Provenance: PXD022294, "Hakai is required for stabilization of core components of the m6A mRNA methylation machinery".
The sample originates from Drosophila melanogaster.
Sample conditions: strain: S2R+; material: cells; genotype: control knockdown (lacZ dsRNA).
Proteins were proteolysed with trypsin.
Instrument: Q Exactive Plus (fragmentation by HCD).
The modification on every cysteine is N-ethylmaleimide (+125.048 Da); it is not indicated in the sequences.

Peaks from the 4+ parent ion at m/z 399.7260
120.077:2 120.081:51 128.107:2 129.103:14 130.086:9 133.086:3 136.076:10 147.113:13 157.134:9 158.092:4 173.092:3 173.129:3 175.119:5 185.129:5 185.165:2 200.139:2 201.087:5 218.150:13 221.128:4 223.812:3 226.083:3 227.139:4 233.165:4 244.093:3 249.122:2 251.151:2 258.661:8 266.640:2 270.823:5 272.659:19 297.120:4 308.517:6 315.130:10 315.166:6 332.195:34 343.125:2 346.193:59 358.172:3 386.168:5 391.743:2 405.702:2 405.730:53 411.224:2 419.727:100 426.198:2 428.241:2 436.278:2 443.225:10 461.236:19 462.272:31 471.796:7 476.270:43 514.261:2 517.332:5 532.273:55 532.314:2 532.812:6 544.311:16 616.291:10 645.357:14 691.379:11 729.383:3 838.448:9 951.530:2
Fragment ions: 147.113 [y1] | 218.150 [y2] | 332.195 [y3] | 461.236 [y4] | 532.273 [y5] | 266.640 [y5++] | 645.357 [y6] | 544.311 [b4] | 272.659 [b4++] | 691.379 [b5] | 346.193 [b5++] | 838.448 [b6] | 419.727 [b6++] | 951.530 [b7] | 476.270 [b7++] | 532.812 [b8++] | 129.103 [y1-H2O] | 130.086 [y1-NH3] | 200.139 [y2-H2O] | 315.166 [y3-NH3] | 443.225 [y4-H2O] | 514.261 [y5-H2O] | 157.134 [int. LA-CO] | 173.092 [int. AE-CO] | 185.129 [int. LA] | 201.087 [int. AE] | 226.083 [int. EN-H2O] | 244.093 [int. EN] | 251.151 [int. LH] | 297.120 [int. AEN-H2O] | 315.130 [int. AEN] | 386.168 [int. AENA] | 120.081 [F immonium]
Peptide: HRLHFFILAENAK
Certainty: high
Modifications: none; Elemental formula: C75H114N22O17; Calculated monoisotopic mass: 1594.8732 Da; Error: +1.0 ppm; Intensity explained: 74%; Bond coverage: 9 of 12; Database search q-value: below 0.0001; Precursor neutral mass: 1594.875 Da